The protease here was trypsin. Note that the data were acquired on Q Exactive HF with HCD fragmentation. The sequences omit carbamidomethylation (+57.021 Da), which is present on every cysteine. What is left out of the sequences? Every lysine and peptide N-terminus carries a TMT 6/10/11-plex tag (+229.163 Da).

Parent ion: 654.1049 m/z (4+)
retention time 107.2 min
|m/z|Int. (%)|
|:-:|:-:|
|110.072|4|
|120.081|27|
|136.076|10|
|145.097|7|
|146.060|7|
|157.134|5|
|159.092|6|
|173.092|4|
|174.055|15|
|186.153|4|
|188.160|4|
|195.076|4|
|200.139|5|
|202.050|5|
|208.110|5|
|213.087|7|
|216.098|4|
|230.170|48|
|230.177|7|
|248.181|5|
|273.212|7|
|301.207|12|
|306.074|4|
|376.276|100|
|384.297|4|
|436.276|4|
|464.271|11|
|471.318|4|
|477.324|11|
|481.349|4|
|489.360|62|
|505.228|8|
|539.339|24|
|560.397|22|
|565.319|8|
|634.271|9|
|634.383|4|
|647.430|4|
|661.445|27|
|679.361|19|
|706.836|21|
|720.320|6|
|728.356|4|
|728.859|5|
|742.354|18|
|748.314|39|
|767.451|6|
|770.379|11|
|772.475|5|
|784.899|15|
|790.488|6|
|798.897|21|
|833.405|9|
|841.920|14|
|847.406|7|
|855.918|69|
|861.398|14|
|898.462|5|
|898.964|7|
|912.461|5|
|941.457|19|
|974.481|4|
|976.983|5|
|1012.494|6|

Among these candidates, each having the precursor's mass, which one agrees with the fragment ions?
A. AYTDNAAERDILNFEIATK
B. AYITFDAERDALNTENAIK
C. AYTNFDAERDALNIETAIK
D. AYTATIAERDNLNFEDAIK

Choose C, AYTNFDAERDALNIETAIK. Ion types: b and y; matched: 9 for A, 5 for B, 17 for C and 6 for D.

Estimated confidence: secure
Assigned peaks:
* 120.081 = F immonium
* 136.076 = Y immonium
* 145.097 = int(TA-CO)
* 173.092 = int(TA)
* 216.098 = int(TN)
* 230.170 = whole tag
* 273.212 = a1
* 301.207 = b1
* 376.276 = y1
* 436.276 = a2
* 464.271 = b2
* 489.360 = y2
* 560.397 = y3
* 565.319 = b3
* 661.445 = y4
* 679.361 = b4
* 706.836 = b10++
* 742.354 = b11++
* 772.475 = y5-H2O
* 790.488 = y5
* 798.897 = b12++
* 847.406 = b13-NH3++
* 855.918 = b13++
* 912.461 = b14++
* 941.457 = b6
* 976.983 = b15++
* 1012.494 = b7